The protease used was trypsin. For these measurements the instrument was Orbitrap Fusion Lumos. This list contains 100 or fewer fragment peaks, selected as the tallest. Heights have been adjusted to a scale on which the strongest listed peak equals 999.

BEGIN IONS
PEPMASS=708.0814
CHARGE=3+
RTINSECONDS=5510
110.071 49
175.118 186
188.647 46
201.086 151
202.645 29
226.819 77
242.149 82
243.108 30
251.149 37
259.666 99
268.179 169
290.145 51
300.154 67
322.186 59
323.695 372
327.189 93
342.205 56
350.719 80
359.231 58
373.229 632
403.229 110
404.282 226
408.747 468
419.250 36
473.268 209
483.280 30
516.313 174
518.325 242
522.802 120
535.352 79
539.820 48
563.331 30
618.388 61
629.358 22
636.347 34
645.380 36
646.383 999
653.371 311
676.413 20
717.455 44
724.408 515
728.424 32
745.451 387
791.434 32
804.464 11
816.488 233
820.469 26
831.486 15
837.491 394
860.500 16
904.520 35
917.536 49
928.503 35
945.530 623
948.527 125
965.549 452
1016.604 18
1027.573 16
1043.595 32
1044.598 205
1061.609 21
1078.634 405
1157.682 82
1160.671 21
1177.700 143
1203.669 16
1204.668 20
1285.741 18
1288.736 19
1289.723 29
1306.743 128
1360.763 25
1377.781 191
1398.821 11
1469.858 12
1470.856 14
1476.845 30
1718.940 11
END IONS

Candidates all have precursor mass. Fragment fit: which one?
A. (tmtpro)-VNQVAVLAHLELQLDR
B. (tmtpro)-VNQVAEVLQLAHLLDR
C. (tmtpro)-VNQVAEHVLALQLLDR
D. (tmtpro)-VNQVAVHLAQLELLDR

Selected: B, (tmtpro)-VNQVAEVLQLAHLLDR. Match counts for b and y ions: 13 for A, 30 for B, 16 for C and 14 for D.

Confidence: secure
Assignments: 175.12 y1 | 290.15 y2 | 403.23 y3 | 516.31 y4 | 653.37 y5 | 327.19 y5^2 | 724.41 y6 | 837.49 y7 | 419.25 y7^2 | 965.55 y8 | 483.28 y8^2 | 1078.63 y9 | 539.82 y9^2 | 1177.70 y10 | 1306.74 y11 | 1377.78 y12 | 1476.85 y13 | 1718.94 y15 | 404.28 b1 | 518.33 b2 | 646.38 b3 | 745.45 b4 | 816.49 b5 | 945.53 b6 | 1044.60 b7 | 1157.68 b8 | 1285.74 b9 | 1398.82 b10 | 1469.86 b11 | 860.50 b13^2 | 636.35 y5-NH3 | 820.47 y7-NH3 | 948.53 y8-NH3 | 1061.61 y9-NH3 | 1160.67 y10-NH3 | 1288.74 y11-H2O | 1289.72 y11-NH3 | 1360.76 y12-NH3 | 629.36 b3-NH3 | 728.42 b4-NH3 | 928.50 b6-NH3 | 1027.57 b7-NH3 | 618.39 a3 | 717.46 a4 | 917.54 a6 | 1016.60 a7 | 201.09 internal-AE | 242.15 internal-LQ | 243.11 internal-NQ | 251.15 internal-HL | 300.15 internal-VAE | 322.19 internal-LAH | 110.07 H immonium | 1470.86 b11 iso1